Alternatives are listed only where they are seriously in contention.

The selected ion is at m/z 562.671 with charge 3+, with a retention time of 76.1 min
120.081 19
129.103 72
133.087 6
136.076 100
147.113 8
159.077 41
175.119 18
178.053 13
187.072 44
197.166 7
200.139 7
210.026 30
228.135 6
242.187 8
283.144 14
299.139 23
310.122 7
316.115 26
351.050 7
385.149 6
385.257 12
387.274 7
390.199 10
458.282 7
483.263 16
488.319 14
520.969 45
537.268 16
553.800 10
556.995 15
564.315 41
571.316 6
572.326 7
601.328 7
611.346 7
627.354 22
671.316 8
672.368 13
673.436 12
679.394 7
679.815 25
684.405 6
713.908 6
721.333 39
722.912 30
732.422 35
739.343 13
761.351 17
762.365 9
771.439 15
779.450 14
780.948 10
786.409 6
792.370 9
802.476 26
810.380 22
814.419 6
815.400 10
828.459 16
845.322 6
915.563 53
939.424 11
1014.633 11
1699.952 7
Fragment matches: 175.119 (y1 +R), 387.274 (y3 +VL), 488.319 (y4 +T), 673.436 (y5 +K(+57.02)), 802.476 (y6 +E), 915.563 (y7 +L), 458.282 (y7^2), 1014.633 (y8 +V), 679.394 (y12^2), 722.912 (y13^2 +S), 779.450 (y14^2 +L), 242.187 (b2 +KL), 601.328 (b6), 672.368 (b7 +A), 771.439 (b8 +V), 713.908 (y13-H2O^2), 556.995 (prec-NH3^3)
Call: KLSGTNAVLEK(+57.02)TVLR (0.90)
Theoretical neutral mass: 1684.9836 Da
Cleavages seen: 11 of 14
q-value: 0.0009
Source protein: RNA polymerase-associated protein RTF1 (RTF1, P53064)
Organism: Saccharomyces cerevisiae

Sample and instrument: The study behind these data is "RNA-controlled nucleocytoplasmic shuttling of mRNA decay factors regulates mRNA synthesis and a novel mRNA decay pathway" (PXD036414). The sample derives from Saccharomyces cerevisiae. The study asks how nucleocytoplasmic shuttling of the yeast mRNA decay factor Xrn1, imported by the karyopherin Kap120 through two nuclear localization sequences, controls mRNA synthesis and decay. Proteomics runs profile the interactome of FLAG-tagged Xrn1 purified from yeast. Recorded for this sample: treatment: anti-FLAG pull-down (bait Xrn1-FLAG); extract: SDS-PAGE in-gel tryptic digest. Digestion was done with trypsin. The instrument in this experiment was Q Exactive; ions were fragmented by HCD.